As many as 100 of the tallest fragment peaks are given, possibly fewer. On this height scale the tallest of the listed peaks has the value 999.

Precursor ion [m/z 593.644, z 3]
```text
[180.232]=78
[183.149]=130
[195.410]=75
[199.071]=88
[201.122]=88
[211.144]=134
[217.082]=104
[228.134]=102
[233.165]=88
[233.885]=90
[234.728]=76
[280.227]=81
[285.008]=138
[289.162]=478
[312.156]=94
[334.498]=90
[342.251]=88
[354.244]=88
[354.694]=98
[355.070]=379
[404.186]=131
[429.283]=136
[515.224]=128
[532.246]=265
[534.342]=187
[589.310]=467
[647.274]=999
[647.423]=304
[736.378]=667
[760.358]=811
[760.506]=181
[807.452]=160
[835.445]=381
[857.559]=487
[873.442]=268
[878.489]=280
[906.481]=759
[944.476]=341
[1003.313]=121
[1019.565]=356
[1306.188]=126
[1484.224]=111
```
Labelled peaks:
* 289.16 = y_2
* 404.19 = y_3
* 532.25 = y_4
* 647.27 = y_5
* 760.36 = y_6
* 873.44 = y_7
* 944.48 = y_8
* 589.31 = b_5
* 736.38 = b_6
* 835.45 = b_7
* 906.48 = b_8
* 1019.57 = b_9
* 515.22 = y_4-NH3
* 807.45 = a_7
* 878.49 = a_8
Best match: IRFGDFVALLDQDNR (prob. 99%)
Molecular formula: C79H123N23O24
Monoisotopic mass: 1777.9111 Da
Share of listed intensity explained: 63%
Cleavages seen: 9 of 14
From protein: DUF4438 domain-containing protein (CT1979, Q8KB19)
Residues: 231-245
Neutral mass: 1777.910 Da
Order taken from the database: I1-D5, N14-R15

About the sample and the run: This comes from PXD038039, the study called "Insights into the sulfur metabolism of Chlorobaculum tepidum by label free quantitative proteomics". The sample was prepared from Chlorobaculum tepidum TLS. Label-free proteomics of the green sulfur bacterium Chlorobaculum tepidum at different metabolic states: sulfur production (10 h), start (20 h) and end (40 h) of sulfur consumption after incubation. Whole cell lysates and purified extracellular sulfur globules were analysed. Sample conditions: material: whole cell lysate; time: 40 hours post incubation. Enzymatic digestion was performed using trypsin. Fragmentation: HCD.